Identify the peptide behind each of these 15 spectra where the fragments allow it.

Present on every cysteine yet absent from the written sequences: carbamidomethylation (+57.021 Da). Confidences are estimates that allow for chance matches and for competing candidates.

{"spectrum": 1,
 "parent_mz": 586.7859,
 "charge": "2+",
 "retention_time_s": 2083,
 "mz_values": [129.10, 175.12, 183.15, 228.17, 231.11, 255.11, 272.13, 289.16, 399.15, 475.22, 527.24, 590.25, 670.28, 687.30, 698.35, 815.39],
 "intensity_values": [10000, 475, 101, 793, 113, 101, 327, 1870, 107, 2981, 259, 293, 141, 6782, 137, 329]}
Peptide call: [Gln->pyro-Glu]-QFVKPDGENR
How sure: 99%
Peak identities:
  175.12 y1
  228.17 VK internal
  231.11 a2
  272.13 y2-17
  289.16 y2
  399.15 PDGE internal
  475.22 y4
  590.25 y5
  670.28 y6-17
  687.30 y6
  698.35 b6
  815.39 y7

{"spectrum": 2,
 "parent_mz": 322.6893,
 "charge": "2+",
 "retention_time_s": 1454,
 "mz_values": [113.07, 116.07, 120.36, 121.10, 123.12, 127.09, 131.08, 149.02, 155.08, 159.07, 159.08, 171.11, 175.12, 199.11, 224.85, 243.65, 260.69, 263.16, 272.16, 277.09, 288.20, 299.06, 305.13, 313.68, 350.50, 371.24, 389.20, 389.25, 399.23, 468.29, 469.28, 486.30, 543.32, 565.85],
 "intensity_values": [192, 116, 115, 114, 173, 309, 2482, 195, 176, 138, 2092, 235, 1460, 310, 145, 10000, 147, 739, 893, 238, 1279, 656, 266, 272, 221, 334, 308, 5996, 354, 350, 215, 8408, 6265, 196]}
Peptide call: TGPTLR
How sure: 99%
Peak identities:
  127.09 GP-28 internal
  131.08 a2
  155.08 GP internal
  159.08 b2
  171.11 PT-28 internal
  175.12 y1
  199.11 PT internal
  243.65 y4^2
  263.16 y5-18^2
  272.16 y5^2
  288.20 y2
  313.68 p-18^2
  371.24 y3-18
  389.25 y3
  468.29 y4-18
  469.28 y4-17
  486.30 y4
  543.32 y5

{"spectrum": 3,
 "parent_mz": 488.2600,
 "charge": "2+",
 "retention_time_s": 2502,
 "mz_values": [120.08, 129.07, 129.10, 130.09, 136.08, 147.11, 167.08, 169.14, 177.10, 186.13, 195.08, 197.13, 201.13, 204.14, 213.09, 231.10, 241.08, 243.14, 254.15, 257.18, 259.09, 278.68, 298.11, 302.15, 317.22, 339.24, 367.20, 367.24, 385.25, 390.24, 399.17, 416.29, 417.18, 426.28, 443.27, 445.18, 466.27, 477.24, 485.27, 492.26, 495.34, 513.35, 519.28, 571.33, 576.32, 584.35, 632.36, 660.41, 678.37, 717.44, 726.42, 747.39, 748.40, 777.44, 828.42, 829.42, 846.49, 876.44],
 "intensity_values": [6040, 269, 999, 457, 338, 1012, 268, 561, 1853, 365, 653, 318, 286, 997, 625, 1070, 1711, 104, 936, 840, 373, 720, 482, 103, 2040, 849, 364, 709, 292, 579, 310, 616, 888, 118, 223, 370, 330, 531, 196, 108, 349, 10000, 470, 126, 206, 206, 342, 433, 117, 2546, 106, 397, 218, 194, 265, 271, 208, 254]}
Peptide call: EEGFPVGLK
How sure: 90%
Peak identities:
  120.08 imm(F)
  129.10 y1-18
  130.09 y1-17
  147.11 y1
  169.14 PV-28 internal
  197.13 PV internal
  231.10 a2
  241.08 b2-18
  254.15 PVG internal
  257.18 y5^2
  259.09 b2
  298.11 b3-18
  302.15 GFP internal
  317.22 y3
  367.24 PVGL internal
  416.29 y4
  445.18 b4-18
  513.35 y5
  660.41 y6
  717.44 y7
  829.42 b8
  846.49 y8

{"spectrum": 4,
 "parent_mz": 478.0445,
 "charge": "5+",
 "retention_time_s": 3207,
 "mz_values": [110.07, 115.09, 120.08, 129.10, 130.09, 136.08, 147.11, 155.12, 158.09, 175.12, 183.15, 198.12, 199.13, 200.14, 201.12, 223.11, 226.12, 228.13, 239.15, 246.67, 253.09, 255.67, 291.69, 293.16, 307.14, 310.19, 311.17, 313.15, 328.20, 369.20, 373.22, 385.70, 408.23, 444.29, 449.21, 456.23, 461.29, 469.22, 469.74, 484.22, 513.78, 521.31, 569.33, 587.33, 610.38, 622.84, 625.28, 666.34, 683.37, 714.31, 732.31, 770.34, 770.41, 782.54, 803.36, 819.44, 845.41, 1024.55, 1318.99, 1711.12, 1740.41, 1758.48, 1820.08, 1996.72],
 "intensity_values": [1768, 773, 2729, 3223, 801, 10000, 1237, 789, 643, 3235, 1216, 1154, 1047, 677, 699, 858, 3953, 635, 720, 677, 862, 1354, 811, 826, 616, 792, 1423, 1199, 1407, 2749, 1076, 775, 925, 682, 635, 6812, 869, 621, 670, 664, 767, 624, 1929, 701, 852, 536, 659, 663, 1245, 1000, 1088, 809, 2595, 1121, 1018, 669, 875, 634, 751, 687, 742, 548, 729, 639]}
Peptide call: QKAPLASFN[Deamidated]HSSALYSNLSGHR
How sure: 75%
Other candidates: QKAPLASFNHSSALYSN[Deamidated]LSGHR (confidence 10%)
Peak identities, assuming the first:
  110.07 imm(H)
  120.08 b2-18^2
  136.08 imm(Y)
  158.09 y1-17
  175.12 y1
  200.14 KA internal
  201.12 LS internal
  228.13 NL internal
  239.15 b2-18
  253.09 N[Deamidated]H internal
  310.19 b3-18
  311.17 b3-17
  328.20 b3
  369.20 y3
  385.70 y7^2
  408.23 b4-17
  456.23 y4
  521.31 b5-17
  569.33 y5
  666.34 y6-17

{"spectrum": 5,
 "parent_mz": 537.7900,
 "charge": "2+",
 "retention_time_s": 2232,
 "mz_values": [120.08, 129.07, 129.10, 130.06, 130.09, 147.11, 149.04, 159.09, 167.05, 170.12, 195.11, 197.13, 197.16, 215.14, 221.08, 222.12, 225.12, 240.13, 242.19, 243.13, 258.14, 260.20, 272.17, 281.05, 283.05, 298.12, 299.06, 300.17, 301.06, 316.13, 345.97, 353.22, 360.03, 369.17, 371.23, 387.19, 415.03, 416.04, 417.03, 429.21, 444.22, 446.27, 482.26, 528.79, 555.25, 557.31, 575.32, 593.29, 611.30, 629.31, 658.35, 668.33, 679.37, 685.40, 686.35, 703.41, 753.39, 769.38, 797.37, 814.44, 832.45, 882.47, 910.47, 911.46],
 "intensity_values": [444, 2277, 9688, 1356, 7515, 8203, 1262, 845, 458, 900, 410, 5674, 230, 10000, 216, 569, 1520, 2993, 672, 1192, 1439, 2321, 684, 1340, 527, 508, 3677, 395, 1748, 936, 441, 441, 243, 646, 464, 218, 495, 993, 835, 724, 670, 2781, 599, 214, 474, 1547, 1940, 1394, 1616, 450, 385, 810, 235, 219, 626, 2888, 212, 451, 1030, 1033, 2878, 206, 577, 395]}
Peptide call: EIEKEWLK
How sure: 99%
Peak identities:
  129.10 y1-18
  130.09 y1-17
  147.11 y1
  159.09 imm(W)
  215.14 a2
  225.12 b2-18
  240.13 EK-18 internal
  242.19 y2-18
  243.13 b2
  258.14 EK internal
  260.20 y2
  272.17 WL-28 internal
  298.12 EW-18 internal
  300.17 WL internal
  316.13 EW internal
  353.22 IEK-18 internal
  369.17 EKE-18 internal
  371.23 IEK internal
  387.19 EKE internal
  429.21 EWL internal
  444.22 KEW internal
  446.27 y3
  482.26 b4-18
  528.79 p-18^2
  557.31 y4-18
  575.32 y4
  611.30 b5-18
  629.31 b5
  685.40 y5-18
  703.41 y5
  814.44 y6-18
  832.45 y6
  910.47 b7-18
  911.46 b7-17

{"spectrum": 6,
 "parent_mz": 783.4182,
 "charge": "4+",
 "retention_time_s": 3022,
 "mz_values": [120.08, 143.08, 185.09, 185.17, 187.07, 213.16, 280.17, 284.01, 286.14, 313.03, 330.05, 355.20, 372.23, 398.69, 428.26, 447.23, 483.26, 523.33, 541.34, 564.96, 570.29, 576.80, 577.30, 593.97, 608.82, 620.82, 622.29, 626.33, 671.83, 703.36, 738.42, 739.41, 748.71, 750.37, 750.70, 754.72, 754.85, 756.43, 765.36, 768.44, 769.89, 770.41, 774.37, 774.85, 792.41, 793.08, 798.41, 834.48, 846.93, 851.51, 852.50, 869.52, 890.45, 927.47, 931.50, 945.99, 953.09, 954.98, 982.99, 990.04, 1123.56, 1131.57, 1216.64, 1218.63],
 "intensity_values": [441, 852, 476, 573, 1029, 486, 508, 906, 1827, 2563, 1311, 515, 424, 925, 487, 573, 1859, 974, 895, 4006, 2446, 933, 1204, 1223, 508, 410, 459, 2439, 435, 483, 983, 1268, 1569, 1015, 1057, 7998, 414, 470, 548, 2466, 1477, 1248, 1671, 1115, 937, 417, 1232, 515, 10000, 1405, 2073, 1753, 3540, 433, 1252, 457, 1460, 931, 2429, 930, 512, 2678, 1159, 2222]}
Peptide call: LVNTLNTIPSLGQSPGPVVVSNNSSAHGSQR
How sure: 90%
Peak identities:
  185.09 PS internal
  185.17 a2
  213.16 b2
  355.20 PSLG internal
  428.26 b4
  447.23 y4
  483.26 PSLGQ internal
  523.33 b5-18
  541.34 b5
  564.96 y17^3
  570.29 PSLGQS internal
  593.97 y18^3
  622.29 y12^2
  671.83 y13^2
  738.42 b7-18
  754.72 y23^3
  756.43 b7
  769.89 y15^2
  792.41 y24^3
  798.41 y16^2
  846.93 y17^2
  851.51 b8-18
  869.52 b8
  890.45 y18^2
  982.99 y20^2
  1131.57 y23^2

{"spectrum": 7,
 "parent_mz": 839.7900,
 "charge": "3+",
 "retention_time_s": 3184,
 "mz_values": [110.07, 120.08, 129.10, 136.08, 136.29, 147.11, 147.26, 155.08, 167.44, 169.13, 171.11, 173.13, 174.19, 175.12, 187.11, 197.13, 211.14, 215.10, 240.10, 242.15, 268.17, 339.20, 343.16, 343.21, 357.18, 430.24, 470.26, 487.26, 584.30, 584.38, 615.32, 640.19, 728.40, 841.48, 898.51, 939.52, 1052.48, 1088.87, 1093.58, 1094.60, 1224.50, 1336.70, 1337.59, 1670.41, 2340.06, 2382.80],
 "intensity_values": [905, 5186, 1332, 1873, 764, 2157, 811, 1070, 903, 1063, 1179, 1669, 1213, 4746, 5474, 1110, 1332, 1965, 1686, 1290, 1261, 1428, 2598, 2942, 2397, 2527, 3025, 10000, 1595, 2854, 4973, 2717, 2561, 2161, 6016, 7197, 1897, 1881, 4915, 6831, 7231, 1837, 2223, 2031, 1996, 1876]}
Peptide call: PGIPGGTASLLEPTSGALGLLQGSPAR
How sure: 90%
Peak identities:
  155.08 b2
  175.12 y1
  242.15 GAL internal
  268.17 b3
  343.16 PTSG internal
  343.21 y3
  430.24 y4
  487.26 y5
  615.32 y6
  728.40 y7
  841.48 y8
  898.51 y9
  1093.58 b12

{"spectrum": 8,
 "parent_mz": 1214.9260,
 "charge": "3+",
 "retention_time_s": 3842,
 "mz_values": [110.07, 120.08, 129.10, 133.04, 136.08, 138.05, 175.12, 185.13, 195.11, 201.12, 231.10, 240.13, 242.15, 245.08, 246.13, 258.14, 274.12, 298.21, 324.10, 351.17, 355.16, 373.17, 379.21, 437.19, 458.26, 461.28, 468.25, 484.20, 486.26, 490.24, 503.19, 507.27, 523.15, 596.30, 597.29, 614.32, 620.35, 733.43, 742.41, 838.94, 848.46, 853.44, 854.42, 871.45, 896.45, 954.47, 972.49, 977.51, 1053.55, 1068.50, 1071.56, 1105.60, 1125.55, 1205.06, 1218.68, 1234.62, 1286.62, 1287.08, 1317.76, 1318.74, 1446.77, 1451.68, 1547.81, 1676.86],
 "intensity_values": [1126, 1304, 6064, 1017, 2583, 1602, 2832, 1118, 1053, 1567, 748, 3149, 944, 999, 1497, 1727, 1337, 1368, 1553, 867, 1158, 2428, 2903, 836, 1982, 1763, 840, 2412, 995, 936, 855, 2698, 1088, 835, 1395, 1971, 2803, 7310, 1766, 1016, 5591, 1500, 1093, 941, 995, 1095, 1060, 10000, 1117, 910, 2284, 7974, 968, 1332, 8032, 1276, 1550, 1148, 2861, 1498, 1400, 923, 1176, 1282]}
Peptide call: KEDIQKETVYCLNDDDETEVLKEDIIQGFR
How sure: 99%
Peak identities:
  120.08 imm(F)
  133.04 imm(C(cam))
  136.08 imm(Y)
  175.12 y1
  201.12 TV internal
  231.10 ET internal
  240.13 b2-18
  242.15 IQ internal
  245.08 ED internal
  246.13 CL-28 internal
  258.14 b2
  274.12 CL internal
  324.10 YC internal
  355.16 b3-18
  373.17 b3
  379.21 y3
  437.19 YCL internal
  458.26 a4
  468.25 b4-18
  486.26 b4
  490.24 y4-17
  503.19 CLND internal
  507.27 y4
  596.30 b5-18
  597.29 b5-17
  614.32 b5
  620.35 y5
  733.43 y6
  742.41 b6
  838.94 y14^2
  848.46 y7
  853.44 b7-18
  854.42 b7-17
  871.45 b7
  896.45 y15^2
  972.49 b8
  977.51 y8
  1053.55 b9-18
  1068.50 y18^2
  1071.56 b9
  1105.60 y9
  1205.06 y20^2
  1218.68 y10
  1234.62 b10
  1286.62 y21^2
  1317.76 y11
  1446.77 y12
  1676.86 y14

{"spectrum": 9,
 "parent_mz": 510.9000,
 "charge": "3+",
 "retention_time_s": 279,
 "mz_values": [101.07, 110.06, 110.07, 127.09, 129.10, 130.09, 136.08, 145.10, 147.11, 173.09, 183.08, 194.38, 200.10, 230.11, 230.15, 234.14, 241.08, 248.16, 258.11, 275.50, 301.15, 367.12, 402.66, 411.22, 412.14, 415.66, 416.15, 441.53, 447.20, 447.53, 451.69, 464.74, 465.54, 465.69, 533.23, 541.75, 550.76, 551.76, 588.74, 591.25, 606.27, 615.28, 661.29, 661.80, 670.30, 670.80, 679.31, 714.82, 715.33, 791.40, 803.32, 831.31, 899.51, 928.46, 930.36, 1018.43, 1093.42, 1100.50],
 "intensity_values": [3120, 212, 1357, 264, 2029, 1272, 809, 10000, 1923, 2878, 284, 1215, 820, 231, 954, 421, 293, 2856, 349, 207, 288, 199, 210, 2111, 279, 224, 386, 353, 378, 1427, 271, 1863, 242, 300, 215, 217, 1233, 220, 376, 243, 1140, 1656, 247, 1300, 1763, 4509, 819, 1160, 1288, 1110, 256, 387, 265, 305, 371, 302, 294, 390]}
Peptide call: TAQEGDHGSHVYTK via the M+1 peak
How sure: 85%
Peak identities:
  101.07 imm(Q)
  110.07 imm(H)
  129.10 y1-18
  130.09 y1-17
  136.08 imm(Y)
  145.10 a2
  147.11 y1
  173.09 b2
  200.10 AQ internal
  230.11 QE-28 internal
  230.15 y2-18
  248.16 y2
  258.11 QE internal
  301.15 b3
  411.22 y3
  464.74 y8^2
  541.75 y10-18^2
  550.76 y10^2
  606.27 y11-18^2
  615.28 y11^2
  670.30 y12-18^2
  670.80 y12-17^2
  679.31 y12^2
  714.82 y13^2
  715.33 y13^2 isotope
  791.40 y7
  928.46 y8
  1100.50 y10

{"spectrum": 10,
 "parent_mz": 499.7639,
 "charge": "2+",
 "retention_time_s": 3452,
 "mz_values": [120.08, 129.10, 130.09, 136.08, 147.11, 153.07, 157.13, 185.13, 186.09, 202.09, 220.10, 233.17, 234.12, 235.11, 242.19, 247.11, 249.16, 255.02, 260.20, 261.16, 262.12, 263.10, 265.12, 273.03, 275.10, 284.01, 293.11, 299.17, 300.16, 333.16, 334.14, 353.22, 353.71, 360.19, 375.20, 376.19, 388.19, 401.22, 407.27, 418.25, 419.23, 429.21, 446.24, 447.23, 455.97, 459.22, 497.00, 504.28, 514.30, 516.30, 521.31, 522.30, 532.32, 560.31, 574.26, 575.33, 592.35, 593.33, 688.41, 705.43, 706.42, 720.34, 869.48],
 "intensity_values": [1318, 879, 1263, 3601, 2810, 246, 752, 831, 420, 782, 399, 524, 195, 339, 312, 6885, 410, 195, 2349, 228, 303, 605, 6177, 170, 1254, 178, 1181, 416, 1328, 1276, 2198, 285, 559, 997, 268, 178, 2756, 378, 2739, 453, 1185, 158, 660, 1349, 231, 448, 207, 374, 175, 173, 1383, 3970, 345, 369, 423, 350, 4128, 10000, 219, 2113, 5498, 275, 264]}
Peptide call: EYLAN[Deamidated]FIK
How sure: 90%
Peak identities:
  120.08 imm(F)
  129.10 y1-18
  130.09 y1-17
  136.08 imm(Y)
  147.11 y1
  157.13 LA-28 internal
  185.13 LA internal
  233.17 FI-28 internal
  235.11 N[Deamidated]F-28 internal
  242.19 y2-18
  260.20 y2
  261.16 FI internal
  263.10 N[Deamidated]F internal
  265.12 a2
  275.10 b2-18
  293.11 b2
  300.16 LAN[Deamidated] internal
  334.14 AN[Deamidated]F internal
  353.71 y6^2
  376.19 N[Deamidated]FI internal
  388.19 b3-18
  407.27 y3
  447.23 LAN[Deamidated]F internal
  459.22 b4-18
  522.30 y4
  574.26 b5-18
  593.33 y5
  706.42 y6
  869.48 y7

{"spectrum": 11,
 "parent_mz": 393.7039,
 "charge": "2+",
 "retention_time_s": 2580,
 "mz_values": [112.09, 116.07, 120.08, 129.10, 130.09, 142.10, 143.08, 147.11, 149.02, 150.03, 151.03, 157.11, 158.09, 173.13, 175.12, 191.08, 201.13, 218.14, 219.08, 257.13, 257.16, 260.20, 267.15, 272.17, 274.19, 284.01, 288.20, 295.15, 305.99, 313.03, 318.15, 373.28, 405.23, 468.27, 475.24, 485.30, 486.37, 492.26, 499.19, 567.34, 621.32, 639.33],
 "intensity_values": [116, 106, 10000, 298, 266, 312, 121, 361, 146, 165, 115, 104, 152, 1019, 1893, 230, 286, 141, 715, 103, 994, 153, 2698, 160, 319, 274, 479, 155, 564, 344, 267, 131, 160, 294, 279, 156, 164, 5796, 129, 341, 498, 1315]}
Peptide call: FFSMVR
How sure: 99%
Peak identities:
  112.09 imm(R-17)
  120.08 imm(F)
  157.11 y1-18
  158.09 y1-17
  175.12 y1
  191.08 SM-28 internal
  219.08 SM internal
  257.16 y2-17
  267.15 a2
  274.19 y2
  295.15 b2
  318.15 SMV internal
  405.23 y3
  475.24 y4-17
  492.26 y4
  621.32 y5-18
  639.33 y5

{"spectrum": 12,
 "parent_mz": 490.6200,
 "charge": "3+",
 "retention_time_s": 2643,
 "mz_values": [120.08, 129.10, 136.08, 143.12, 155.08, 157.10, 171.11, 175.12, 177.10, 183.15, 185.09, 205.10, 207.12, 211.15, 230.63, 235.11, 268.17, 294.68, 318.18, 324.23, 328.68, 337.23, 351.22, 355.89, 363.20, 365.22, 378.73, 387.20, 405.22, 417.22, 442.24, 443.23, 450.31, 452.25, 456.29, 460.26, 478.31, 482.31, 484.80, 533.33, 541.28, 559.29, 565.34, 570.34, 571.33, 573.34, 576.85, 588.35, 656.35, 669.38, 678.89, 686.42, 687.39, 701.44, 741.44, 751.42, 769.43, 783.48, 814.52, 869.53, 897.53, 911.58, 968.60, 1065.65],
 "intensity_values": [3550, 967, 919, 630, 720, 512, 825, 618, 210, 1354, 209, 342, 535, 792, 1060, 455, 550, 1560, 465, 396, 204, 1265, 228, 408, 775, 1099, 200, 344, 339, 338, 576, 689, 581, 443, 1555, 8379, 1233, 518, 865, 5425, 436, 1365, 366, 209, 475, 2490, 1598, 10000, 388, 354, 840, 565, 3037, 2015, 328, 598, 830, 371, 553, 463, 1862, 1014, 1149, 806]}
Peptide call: LGFSPGPILPSTRK
How sure: 90%
Peak identities:
  120.08 imm(F)
  129.10 y1-18
  143.12 a2
  155.08 PG internal
  157.10 SP-28 internal
  171.11 b2
  177.10 GF-28 internal
  183.15 PI-28 internal
  185.09 SP internal
  205.10 GF internal
  207.12 FS-28 internal
  211.15 PI internal
  235.11 FS internal
  268.17 GPI internal
  294.68 y5^2
  318.18 b3
  324.23 PIL internal
  351.22 y6^2
  365.22 PGPI internal
  387.20 b4-18
  405.22 b4
  442.24 PSTR internal
  456.29 y8^2
  478.31 PGPIL internal
  484.80 y9^2
  533.33 y10^2
  541.28 b6-18
  559.29 b6
  570.34 y5-18
  571.33 y5-17
  576.85 y11^2
  588.35 y5
  656.35 b7
  678.89 y13^2
  701.44 y6
  741.44 a8
  751.42 b8-18
  769.43 b8
  814.52 y7
  911.58 y8
  968.60 y9
  1065.65 y10

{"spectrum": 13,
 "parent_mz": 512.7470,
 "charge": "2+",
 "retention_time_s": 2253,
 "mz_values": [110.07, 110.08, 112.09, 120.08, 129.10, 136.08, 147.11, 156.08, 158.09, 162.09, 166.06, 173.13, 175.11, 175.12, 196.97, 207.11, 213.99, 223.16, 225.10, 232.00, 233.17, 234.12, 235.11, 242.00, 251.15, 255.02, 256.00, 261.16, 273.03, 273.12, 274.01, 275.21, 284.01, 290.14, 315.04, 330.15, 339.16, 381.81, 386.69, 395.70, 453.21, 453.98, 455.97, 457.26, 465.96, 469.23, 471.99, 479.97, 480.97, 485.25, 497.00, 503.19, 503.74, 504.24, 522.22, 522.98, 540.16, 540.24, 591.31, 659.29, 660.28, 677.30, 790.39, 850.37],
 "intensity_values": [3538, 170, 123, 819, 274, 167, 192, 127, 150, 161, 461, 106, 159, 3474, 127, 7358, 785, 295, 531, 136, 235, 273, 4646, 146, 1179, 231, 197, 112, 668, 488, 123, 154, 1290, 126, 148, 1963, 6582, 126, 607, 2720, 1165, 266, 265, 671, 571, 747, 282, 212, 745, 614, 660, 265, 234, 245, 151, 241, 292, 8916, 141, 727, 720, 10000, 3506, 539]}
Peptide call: SFIHSYDR
How sure: 99%
Peak identities:
  110.07 imm(H)
  112.09 imm(R-17)
  120.08 imm(F)
  136.08 imm(Y)
  158.09 y1-17
  175.12 y1
  207.11 a2
  223.16 IH-28 internal
  225.10 HS internal
  233.17 FI-28 internal
  234.12 b4-18^2
  235.11 b2
  251.15 IH internal
  261.16 FI internal
  273.12 y2-17
  290.14 y2
  330.15 y5-18^2
  339.16 y5^2
  386.69 y6-18^2
  395.70 y6^2
  453.21 y3
  457.26 a4
  469.23 y7^2
  485.25 b4
  503.19 HSYD internal
  503.74 p-18^2
  504.24 p-18^2 isotope
  540.24 y4
  659.29 y5-18
  660.28 y5-17
  677.30 y5
  790.39 y6
  850.37 b7

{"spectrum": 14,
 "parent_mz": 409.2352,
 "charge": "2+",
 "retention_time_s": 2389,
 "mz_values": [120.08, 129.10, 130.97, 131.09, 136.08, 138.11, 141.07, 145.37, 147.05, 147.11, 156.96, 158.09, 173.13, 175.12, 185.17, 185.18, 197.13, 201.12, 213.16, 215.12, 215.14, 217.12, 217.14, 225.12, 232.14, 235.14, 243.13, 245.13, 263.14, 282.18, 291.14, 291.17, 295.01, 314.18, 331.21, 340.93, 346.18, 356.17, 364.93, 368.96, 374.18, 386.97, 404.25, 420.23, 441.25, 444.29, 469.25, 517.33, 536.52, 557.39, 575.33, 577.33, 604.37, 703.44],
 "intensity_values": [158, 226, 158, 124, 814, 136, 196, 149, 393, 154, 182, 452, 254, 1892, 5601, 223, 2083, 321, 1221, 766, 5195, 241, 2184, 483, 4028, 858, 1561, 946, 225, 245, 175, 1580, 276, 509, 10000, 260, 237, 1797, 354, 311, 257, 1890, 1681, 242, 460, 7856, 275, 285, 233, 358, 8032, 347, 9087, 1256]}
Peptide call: ELMIVGR
How sure: 99%
Peak identities:
  158.09 y1-17
  175.12 y1
  185.17 IV-28 internal
  213.16 IV internal
  215.12 y2-17
  215.14 a2
  217.14 LM-28 internal
  225.12 b2-18
  232.14 y2
  243.13 b2
  245.13 LM internal
  314.18 y3-17
  331.21 y3
  346.18 a3
  356.17 b3-18
  374.18 b3
  444.29 y4
  469.25 b4-18
  575.33 y5

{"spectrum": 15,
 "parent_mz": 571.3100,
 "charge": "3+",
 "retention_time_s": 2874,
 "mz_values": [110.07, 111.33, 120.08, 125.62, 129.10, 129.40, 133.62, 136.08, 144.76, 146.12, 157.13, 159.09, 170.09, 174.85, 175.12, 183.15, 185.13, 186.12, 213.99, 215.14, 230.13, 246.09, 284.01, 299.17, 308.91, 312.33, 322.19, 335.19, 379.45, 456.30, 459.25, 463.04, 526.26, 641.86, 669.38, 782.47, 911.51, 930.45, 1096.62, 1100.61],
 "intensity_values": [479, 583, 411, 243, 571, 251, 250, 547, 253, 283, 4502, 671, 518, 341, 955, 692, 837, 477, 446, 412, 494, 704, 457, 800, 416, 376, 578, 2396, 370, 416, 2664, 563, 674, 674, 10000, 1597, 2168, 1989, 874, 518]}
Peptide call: ALNMWGKEIPLHFR
How sure: 99%
Peak identities:
  110.07 imm(H)
  120.08 imm(F)
  157.13 a2
  159.09 imm(W)
  175.12 y1
  185.13 b2
  186.12 GK internal
  230.13 y3^2
  246.09 NM internal
  299.17 b3
  322.19 y2
  335.19 y5^2
  459.25 y3
  641.86 y10^2
  669.38 y5
  782.47 y6
  911.51 y7
  930.45 b8
  1096.62 y9

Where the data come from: Source organism: Homo sapiens. Protein digestion was performed with trypsin. Frag. method: HCD.